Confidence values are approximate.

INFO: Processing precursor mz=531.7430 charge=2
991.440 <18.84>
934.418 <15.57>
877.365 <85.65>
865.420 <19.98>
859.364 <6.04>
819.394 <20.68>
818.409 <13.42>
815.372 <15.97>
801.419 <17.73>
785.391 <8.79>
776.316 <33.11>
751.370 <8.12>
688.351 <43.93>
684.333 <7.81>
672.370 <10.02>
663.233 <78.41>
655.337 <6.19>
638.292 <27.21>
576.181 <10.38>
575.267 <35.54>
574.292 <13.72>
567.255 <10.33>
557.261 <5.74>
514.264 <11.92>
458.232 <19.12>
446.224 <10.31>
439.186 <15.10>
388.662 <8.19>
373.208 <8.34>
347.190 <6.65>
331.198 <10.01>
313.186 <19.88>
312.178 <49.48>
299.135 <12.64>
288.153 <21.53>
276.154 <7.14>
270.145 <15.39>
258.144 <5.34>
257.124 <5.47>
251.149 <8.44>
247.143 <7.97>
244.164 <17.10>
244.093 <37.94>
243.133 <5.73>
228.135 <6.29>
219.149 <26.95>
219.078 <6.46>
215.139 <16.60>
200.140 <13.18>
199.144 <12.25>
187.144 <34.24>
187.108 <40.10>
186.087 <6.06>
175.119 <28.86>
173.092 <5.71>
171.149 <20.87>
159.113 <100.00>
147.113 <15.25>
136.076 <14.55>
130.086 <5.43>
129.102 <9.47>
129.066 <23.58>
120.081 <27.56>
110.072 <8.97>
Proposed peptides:
- AGDMLEDSPK | 0.99
Chemical formula: C43H71N11O18S
Calculated monoisotopic mass: 1061.4699 Da
Cleavages seen: 9 of 9
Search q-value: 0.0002
Source protein: Hepatoma-derived growth factor (Hdgf, Q8VHK7)
Organism: Rattus norvegicus
Peak labels: 688.351 = y6+ | 244.093 = b3+ | 575.267 = y5+ | 129.066 = b2+ | 819.394 = y7+ | 313.186 = y3-H2O+ | 991.440 = y9+ | 244.164 = y2+ | 934.418 = y8+ | 147.113 = y1+ | 446.224 = y4+ | 331.198 = y3+ | 129.102 = y1-H2O+ | 557.261 = y5-H2O+ | 130.086 = y1-NH3+

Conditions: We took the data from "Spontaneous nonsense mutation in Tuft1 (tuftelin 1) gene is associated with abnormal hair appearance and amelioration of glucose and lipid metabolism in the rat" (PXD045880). The sample originates from Rattus norvegicus. Recorded for this sample: strain: BXH6 recombinant inbred; material: liver; genotype: wild type. The protease used was trypsin. The measurements used Orbitrap Exploris 480 as the mass spectrometer and HCD for fragmentation.